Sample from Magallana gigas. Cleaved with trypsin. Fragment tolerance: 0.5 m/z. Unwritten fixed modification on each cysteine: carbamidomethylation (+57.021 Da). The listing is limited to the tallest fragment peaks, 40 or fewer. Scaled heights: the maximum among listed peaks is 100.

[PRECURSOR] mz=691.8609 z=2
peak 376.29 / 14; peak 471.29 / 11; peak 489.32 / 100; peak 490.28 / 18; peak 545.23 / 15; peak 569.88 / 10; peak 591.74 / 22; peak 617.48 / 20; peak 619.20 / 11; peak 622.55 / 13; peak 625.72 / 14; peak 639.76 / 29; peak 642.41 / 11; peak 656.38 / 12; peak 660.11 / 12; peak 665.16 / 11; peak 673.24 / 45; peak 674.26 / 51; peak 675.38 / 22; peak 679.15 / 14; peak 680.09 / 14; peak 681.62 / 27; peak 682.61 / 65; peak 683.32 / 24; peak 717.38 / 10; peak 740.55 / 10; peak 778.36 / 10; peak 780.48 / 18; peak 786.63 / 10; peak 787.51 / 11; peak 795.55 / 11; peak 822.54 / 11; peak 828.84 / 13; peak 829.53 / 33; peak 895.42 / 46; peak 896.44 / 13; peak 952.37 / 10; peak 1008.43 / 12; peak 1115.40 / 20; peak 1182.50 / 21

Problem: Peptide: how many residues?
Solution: 12 amino acid residues.

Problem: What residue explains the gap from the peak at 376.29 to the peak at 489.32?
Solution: Taking the difference yields 113.03, in agreement with leucine or isoleucine (L/I), residue mass 113.08.

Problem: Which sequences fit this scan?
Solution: SISSIDYQLTQK
Probability: 99%
Other possibilities: none in contention

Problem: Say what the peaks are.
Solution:
| m/z | ion |
|---|---|
| 376.29 | y3 |
| 489.32 | y4 |
| 617.48 | y5 |
| 780.48 | y6 |
| 895.42 | y7 |
| 1008.43 | y8 |
| 1182.50 | y10 |
| 591.74 | y10^2 |
| 471.29 | y4-H2O or b5-NH3 |
| 682.61 | precursor-H2O^2 |
| 490.28 | y4+i |
| 896.44 | y7+i |

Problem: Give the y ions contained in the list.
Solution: y3, y4, y5, y6, y7, y8 and y10.

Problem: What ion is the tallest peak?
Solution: For m/z 489.32, the assignment is y4: the last 4 residues (LTQK), charge 1+.

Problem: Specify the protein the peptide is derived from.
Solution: Phosphatidic acid phosphatase type 2/haloperoxidase domain-containing protein (A0A8W8L8P5), residues 34 to 45.

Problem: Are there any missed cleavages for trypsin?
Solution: Zero missed sites.